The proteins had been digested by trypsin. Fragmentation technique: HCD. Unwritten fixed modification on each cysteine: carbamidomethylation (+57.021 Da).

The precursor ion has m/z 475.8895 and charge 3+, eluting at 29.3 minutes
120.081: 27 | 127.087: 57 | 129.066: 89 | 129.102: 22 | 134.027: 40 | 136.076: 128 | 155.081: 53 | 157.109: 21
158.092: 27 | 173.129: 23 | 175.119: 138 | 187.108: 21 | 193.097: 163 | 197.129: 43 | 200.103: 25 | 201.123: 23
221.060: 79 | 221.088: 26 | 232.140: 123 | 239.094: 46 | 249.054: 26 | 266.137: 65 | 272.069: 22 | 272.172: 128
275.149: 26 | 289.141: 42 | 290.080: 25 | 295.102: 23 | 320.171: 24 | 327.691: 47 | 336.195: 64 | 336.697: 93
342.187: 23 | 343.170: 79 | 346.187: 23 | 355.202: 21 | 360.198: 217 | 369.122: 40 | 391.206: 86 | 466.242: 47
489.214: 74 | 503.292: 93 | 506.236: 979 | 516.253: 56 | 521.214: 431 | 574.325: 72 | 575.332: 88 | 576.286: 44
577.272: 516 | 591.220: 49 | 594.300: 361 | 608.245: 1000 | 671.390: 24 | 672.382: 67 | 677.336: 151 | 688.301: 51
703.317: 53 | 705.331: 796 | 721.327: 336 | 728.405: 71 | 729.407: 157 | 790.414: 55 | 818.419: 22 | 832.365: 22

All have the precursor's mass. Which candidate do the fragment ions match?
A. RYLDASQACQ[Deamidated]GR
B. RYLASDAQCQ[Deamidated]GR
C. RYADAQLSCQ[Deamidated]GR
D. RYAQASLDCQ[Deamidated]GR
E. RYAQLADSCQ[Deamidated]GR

Chosen: C (RYADAQLSCQ[Deamidated]GR).

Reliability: 99%
Fragment assignments: 136.076 imm. Y, 157.109 y1-H2O, 158.092 y1-NH3, 173.129 internal LS-CO, 175.119 y1, 200.103 internal AQ, 201.123 internal LS, 232.140 y2, 289.141 b5 2+, 290.080 internal CQ[Deamidated], 320.171 b2, 343.170 y3-H2O, 391.206 b3, 489.214 b4-NH3, 506.236 b4, 521.214 y4, 577.272 b5, 591.220 y5-NH3, 608.245 y5, 677.336 a6, 688.301 b6-NH3, 703.317 y6-H2O, 705.331 b6, 721.327 y6, 818.419 b7, 832.365 y7-NH3